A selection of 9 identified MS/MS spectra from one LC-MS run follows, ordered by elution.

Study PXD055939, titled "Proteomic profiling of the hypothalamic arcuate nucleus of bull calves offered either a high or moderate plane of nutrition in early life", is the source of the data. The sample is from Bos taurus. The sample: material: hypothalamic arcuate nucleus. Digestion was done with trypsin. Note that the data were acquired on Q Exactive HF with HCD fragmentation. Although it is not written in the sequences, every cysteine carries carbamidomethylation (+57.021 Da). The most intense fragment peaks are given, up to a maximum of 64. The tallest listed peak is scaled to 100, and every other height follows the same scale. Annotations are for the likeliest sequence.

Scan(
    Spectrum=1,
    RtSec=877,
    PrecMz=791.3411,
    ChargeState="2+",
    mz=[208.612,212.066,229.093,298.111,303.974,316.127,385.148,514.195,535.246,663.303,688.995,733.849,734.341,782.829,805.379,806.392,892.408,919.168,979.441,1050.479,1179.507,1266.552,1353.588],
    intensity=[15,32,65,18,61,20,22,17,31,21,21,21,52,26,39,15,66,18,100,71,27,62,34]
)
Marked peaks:
y5: 535.246
y6 +Q: 663.303
y7 +A: 734.341
y8 +A: 805.379
y9 +S: 892.408
y10 +S: 979.441
y11 +A: 1050.479
y13 +SE: 1266.552
y14 +S: 1353.588
b2 +NN: 229.093
b3 +S: 316.127
b2-NH3: 212.066
b3-H2O: 298.111
b4-H2O: 385.148
precursor-NH3++: 782.829
Match: NNSSEASSAAQSGSER
Estimated confidence: confident, 99%
Other candidates: nothing close

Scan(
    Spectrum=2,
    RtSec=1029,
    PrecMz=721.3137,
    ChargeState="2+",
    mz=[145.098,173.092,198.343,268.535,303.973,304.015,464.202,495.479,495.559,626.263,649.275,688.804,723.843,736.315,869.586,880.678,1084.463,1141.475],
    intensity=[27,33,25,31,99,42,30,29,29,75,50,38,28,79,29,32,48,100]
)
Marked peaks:
y4: 464.202
y6 +GQ: 649.275
y7 +S: 736.315
y11: 1084.463
y12 +G: 1141.475
b2 +TA: 173.092
y13-H2O++: 626.263
a2: 145.098
Match: TAQGGGSFSGQDSDK
Estimated confidence: fairly confident, 90%
Other candidates: nothing close

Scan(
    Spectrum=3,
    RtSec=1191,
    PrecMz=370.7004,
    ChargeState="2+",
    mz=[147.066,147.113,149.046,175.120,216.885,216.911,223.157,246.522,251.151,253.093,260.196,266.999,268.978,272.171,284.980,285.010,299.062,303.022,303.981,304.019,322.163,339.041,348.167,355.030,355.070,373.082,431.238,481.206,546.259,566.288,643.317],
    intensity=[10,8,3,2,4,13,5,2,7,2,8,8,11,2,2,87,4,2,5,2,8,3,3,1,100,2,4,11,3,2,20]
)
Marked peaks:
y1 +K: 147.113
y2 +L: 260.196
b5: 481.206
Match: [Gln->pyro-Glu]-QGPSQLK
Estimated confidence: fairly confident, 90%
Other candidates: nothing close

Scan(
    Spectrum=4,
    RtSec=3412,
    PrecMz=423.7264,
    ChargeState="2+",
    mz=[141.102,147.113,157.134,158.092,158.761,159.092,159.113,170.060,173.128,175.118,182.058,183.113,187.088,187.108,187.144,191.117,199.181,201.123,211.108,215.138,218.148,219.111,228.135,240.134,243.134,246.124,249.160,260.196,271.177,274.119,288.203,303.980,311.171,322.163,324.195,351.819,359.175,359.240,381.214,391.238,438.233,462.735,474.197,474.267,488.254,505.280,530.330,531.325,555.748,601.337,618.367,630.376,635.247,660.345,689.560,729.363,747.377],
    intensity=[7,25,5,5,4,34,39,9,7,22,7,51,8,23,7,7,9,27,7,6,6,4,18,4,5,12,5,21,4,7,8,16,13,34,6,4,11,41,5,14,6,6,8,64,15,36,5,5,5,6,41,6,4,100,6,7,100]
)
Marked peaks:
y1 +R: 175.118
y2 +L: 288.203
y3 +A: 359.240
y4 +D: 474.267
y5 +W: 660.345
y6 +S: 747.377
b2 +VS: 187.108
y1-NH3: 158.092
y2-NH3: 271.177
y5-NH3++: 322.163
y6-H2O: 729.363
a2: 159.113
internal SW-CO: 246.124
internal SW: 274.119
Imm-W: 159.092
Match: VSWDALR
Estimated confidence: confident, 99%
Other candidates: nothing close

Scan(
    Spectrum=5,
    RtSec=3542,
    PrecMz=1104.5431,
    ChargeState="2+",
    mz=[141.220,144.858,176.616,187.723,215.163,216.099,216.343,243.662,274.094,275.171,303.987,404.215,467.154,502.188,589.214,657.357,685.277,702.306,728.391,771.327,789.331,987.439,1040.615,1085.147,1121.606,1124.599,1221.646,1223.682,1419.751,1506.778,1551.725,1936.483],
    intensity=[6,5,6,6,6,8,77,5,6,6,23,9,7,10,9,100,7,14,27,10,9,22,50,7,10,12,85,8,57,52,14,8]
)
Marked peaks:
y3 +AGK: 275.171
y4 +E: 404.215
y7 +PGV: 657.357
y8 +A: 728.391
y12: 1124.599
y13 +P: 1221.646
y15 +PT: 1419.751
y16 +S: 1506.778
b2 +SQ: 216.099
b6: 502.188
b7 +S: 589.214
b8 +I: 702.306
b9 +S: 789.331
b11 +PT: 987.439
b17: 1551.725
b8-NH3: 685.277
b9-H2O: 771.327
Match: SQGGGDSISPTPPEGLAPGVEAGK
Estimated confidence: fairly confident, 90%
Other candidates: nothing close

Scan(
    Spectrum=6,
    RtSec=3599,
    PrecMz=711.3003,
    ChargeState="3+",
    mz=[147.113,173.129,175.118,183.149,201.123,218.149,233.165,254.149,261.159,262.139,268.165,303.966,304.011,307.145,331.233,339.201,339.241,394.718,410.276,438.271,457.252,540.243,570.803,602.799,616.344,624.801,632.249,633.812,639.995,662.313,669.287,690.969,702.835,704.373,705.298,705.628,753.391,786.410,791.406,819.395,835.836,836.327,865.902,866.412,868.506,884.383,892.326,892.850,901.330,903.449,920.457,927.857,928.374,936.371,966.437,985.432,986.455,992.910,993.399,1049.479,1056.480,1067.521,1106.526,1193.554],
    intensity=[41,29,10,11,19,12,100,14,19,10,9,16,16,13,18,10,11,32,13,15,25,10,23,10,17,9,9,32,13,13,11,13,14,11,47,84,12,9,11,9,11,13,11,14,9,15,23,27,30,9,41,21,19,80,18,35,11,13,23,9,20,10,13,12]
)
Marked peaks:
y1 +K: 147.113
y2 +D: 262.139
y4 +FM: 540.243
y5 +E: 669.287
y7 +MQ: 928.374
y13++: 835.836
y14++ +N: 892.850
y15++ +S: 936.371
y16++ +L: 992.910
b2 +FL: 261.159
b16++: 993.399
y15-NH3++: 927.857
a2: 233.165
precursor-H2O+++: 705.298
precursor-NH3+++: 705.628
internal LS-CO: 173.129
internal LS: 201.123
Match: FLSNSTEHQCMQEFMDK
Estimated confidence: confident, 99%
Other candidates: nothing close

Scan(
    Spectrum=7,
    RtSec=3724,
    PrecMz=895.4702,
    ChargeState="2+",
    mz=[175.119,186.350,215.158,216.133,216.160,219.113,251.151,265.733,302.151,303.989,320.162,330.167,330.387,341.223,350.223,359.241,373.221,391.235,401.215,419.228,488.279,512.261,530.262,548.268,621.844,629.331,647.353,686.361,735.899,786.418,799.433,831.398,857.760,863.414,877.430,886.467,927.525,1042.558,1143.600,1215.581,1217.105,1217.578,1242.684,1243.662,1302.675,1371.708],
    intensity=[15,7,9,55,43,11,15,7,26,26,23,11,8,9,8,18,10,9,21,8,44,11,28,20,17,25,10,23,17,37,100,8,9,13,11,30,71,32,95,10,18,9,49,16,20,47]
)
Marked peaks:
y1 +R: 175.119
y3 +AL: 359.241
y4 +E: 488.279
y7 +PVD: 799.433
y8 +K: 927.525
y9 +D: 1042.558
y10 +T: 1143.600
y11 +V: 1242.684
y11++: 621.844
y12 +E: 1371.708
y12++: 686.361
y13++ +V: 735.899
y14++ +T: 786.418
b2 +FA: 219.113
b3 +T: 320.162
b4 +V: 419.228
b5 +E: 548.268
b6 +V: 647.353
b8 +TD: 863.414
b12: 1302.675
b3-H2O: 302.151
b4-H2O: 401.215
b5-H2O: 530.262
b6-H2O: 629.331
a4: 391.235
precursor-H2O++: 886.467
internal TVE: 330.167
Match: FATVEVTDKPVDEALR
Estimated confidence: confident, 99%
Other candidates: nothing close

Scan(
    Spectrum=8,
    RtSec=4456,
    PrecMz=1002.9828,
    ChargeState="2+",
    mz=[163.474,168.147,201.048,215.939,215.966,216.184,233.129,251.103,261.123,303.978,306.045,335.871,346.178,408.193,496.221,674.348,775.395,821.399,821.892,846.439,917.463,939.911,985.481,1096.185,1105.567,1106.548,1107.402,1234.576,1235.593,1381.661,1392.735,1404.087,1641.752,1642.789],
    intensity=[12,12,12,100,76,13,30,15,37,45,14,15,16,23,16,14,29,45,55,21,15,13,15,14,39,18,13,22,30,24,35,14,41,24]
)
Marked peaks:
y6: 674.348
y7 +T: 775.395
y8 +A: 846.439
y9 +A: 917.463
y11 +TS: 1105.567
y12 +E: 1234.576
y13 +F: 1381.661
y15 +PY: 1641.752
y15++: 821.399
b2 +YS: 251.103
b3-H2O: 346.178
internal PYF: 408.193
Match: YSIPYFETSAATGQNVEK
Estimated confidence: confident, 99%
Other candidates: nothing close

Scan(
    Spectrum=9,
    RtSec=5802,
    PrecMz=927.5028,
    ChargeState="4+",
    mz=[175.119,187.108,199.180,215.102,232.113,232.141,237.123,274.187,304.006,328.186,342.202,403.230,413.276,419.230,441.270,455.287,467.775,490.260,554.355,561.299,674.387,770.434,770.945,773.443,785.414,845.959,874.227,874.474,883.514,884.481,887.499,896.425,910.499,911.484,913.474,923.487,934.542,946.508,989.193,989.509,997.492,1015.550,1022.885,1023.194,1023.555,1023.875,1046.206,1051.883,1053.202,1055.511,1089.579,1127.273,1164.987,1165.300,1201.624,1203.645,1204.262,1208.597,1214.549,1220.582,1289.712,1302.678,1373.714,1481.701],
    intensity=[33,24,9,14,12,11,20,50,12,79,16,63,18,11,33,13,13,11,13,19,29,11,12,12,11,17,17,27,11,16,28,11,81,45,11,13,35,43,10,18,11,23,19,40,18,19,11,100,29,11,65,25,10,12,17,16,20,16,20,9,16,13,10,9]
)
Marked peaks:
y1 +R: 175.119
y8: 934.542
y8++: 467.775
y11 +NLQ: 1289.712
y13++ +HL: 770.434
y25+++: 946.508
y26+++ +Q: 989.193
y27+++ +T: 1022.885
y28+++ +S: 1051.883
y29+++ +L: 1089.579
y30+++ +L: 1127.273
y31+++ +L: 1164.987
b2 +VD: 215.102
b3 +L: 328.186
b4 +L: 441.270
b5 +L: 554.355
b28+++: 1046.206
y6-NH3++: 342.202
a2: 187.108
a4: 413.276
internal DLLL: 455.287
Match: VDLLLSTQPGREEGTSLELEHLNLQPHEGLLLR
Estimated confidence: fairly confident, 90%
Other candidates: nothing close
Apparently also in the isolation window: TYPEWHVATEPVATWQNVLAAGSQK/3 at m/z 928.47, with y5 490.260, y6 561.299, y7 674.387, y9 887.499, y10 1015.550, b10 1214.549, y12 1302.678, y13 1373.714, b13 1481.701